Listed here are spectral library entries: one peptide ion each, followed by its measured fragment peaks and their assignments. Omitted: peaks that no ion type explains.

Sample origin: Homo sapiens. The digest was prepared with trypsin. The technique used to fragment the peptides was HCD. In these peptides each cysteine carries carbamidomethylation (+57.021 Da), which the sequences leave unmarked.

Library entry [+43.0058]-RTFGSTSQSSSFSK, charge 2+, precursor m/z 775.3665
m/z 120.0812 rel_int 19 annotation immonium F
m/z 129.1022 rel_int 20 annotation y1-H2O
m/z 130.0862 rel_int 6 annotation y1-NH3
m/z 147.1127 rel_int 21 annotation y1
m/z 200.1142 rel_int 8 annotation b1
m/z 216.1344 rel_int 7 annotation y2-H2O
m/z 234.1449 rel_int 34 annotation y2
m/z 235.1090 rel_int 2 annotation internal-SF
m/z 301.1618 rel_int 2 annotation b2
m/z 381.2126 rel_int 11 annotation y3
m/z 448.2268 rel_int 2 annotation b3
m/z 468.2436 rel_int 11 annotation y4
m/z 489.2278 rel_int 2 annotation b9-H2O++
m/z 498.2315 rel_int 7 annotation b9++
m/z 532.7381 rel_int 1 annotation b10-H2O++
m/z 555.2731 rel_int 3 annotation y5
m/z 576.2526 rel_int 2 annotation b11-H2O++
m/z 592.2932 rel_int 2 annotation b5
m/z 642.3077 rel_int 7 annotation y6
m/z 693.3282 rel_int 3 annotation b6
m/z 753.3513 rel_int 6 annotation y7-NH3
m/z 766.3658 rel_int 20 annotation parent-H2O++
m/z 766.8534 rel_int 100 annotation parent-NH3++
m/z 770.3776 rel_int 3 annotation y7
m/z 780.3568 rel_int 2 annotation b7
m/z 857.3980 rel_int 3 annotation y8
m/z 908.4219 rel_int 9 annotation b8
m/z 958.4589 rel_int 2 annotation y9
m/z 995.4509 rel_int 5 annotation b9
m/z 1065.4580 rel_int 2 annotation b10-NH3
m/z 1082.4912 rel_int 8 annotation b10
m/z 1102.5012 rel_int 3 annotation y11
m/z 1151.5129 rel_int 3 annotation b11-H2O
m/z 1152.5050 rel_int 3 annotation b11-NH3
m/z 1169.5201 rel_int 13 annotation b11
m/z 1288.5940 rel_int 3 annotation a12
m/z 1316.5836 rel_int 12 annotation b12
m/z 1350.6206 rel_int 6 annotation y13
m/z 1403.6127 rel_int 12 annotation b13
Probability: 99%

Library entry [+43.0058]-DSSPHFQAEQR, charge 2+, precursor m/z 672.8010
m/z 101.0712 rel_int 4 annotation immonium Q
m/z 102.0554 rel_int 4 annotation immonium E
m/z 110.0717 rel_int 5 annotation immonium H
m/z 112.0871 rel_int 5 annotation immonium R-NH3
m/z 159.0396 rel_int 6 annotation b1
m/z 175.1189 rel_int 29 annotation y1
m/z 207.1243 rel_int 4 annotation internal-PH-CO
m/z 235.1194 rel_int 13 annotation internal-PH
m/z 303.1768 rel_int 25 annotation y2
m/z 315.0947 rel_int 12 annotation b3-H2O
m/z 458.2260 rel_int 25 annotation y7++
m/z 503.2514 rel_int 6 annotation y4
m/z 506.7521 rel_int 100 annotation y8++
m/z 567.2147 rel_int 8 annotation b5
m/z 584.7723 rel_int 5 annotation y10-H2O++
m/z 593.7825 rel_int 43 annotation y10++
m/z 631.3145 rel_int 16 annotation y5
m/z 663.7884 rel_int 18 annotation parent-H2O++
m/z 664.2888 rel_int 32 annotation parent-NH3++
m/z 778.3809 rel_int 44 annotation y6
m/z 915.4462 rel_int 7 annotation y7
m/z 1012.4960 rel_int 34 annotation y8
m/z 1042.4196 rel_int 5 annotation b9
Probability: 99%